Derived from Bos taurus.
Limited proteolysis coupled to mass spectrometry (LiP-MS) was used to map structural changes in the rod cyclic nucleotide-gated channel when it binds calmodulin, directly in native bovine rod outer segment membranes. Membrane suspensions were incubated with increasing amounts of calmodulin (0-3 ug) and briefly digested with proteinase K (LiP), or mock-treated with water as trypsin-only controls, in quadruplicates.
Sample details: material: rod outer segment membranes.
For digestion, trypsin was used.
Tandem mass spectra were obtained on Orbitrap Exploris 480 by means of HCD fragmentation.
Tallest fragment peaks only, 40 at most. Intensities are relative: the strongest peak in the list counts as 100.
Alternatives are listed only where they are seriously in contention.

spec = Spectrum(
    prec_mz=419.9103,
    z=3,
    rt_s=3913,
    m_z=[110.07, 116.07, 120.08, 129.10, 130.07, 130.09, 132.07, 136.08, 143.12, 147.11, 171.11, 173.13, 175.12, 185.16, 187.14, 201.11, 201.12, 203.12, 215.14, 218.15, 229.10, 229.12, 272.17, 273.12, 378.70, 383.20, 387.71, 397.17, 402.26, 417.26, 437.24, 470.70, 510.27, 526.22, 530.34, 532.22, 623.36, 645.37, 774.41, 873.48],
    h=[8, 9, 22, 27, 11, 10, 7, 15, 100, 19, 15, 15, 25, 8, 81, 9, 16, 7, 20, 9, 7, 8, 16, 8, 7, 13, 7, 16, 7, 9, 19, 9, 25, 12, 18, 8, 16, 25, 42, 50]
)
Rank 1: GITIVEDINKR [99%]
Modified residues: none
Elemental formula: C54H96N16O18
Monoisotopic mass: 1256.7089 Da
Explained intensity: 58%
Cleavages seen: 7 of 10
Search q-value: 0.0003
Observed mass: 1256.709 Da
Labelled peaks: 143.12 a2+, 171.11 b2+, 175.12 y1+, 187.14 internal IT-CO, 201.12 internal VE-CO, 215.14 internal IT, 229.12 internal VE, 378.70 y6-H2O++, 387.71 y6++, 417.26 y3+, 437.24 y7++, 530.34 y4+, 645.37 y5+, 774.41 y6+, 873.48 y7+